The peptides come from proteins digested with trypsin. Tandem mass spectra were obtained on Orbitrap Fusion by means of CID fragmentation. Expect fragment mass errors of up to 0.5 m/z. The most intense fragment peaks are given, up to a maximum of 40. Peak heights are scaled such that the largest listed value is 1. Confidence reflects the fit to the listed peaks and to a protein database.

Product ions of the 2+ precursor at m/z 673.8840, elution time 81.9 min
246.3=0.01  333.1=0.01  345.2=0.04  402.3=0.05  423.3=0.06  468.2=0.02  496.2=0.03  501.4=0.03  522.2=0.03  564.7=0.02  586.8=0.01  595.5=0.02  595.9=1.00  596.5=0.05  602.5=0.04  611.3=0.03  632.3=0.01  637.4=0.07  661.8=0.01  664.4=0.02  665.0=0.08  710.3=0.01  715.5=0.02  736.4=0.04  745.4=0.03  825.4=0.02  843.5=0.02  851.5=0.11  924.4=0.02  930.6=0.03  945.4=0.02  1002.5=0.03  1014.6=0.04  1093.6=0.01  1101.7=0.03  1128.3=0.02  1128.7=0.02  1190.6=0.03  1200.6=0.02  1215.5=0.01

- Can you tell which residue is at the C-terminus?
  K, that is, lysine.

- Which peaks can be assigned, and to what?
  345.2,y3
402.3,y4
501.4,y5
595.9,y11++
602.5,y6
632.3,b6
665.0,p-H2O++
715.5,y7
745.4,b7
843.5,y8
930.6,y9
1002.5,b10
1101.7,b11
1190.6,y11
1200.6,b12

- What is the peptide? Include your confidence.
  GVPYSQLTVGVVK
Estimated probability: 99%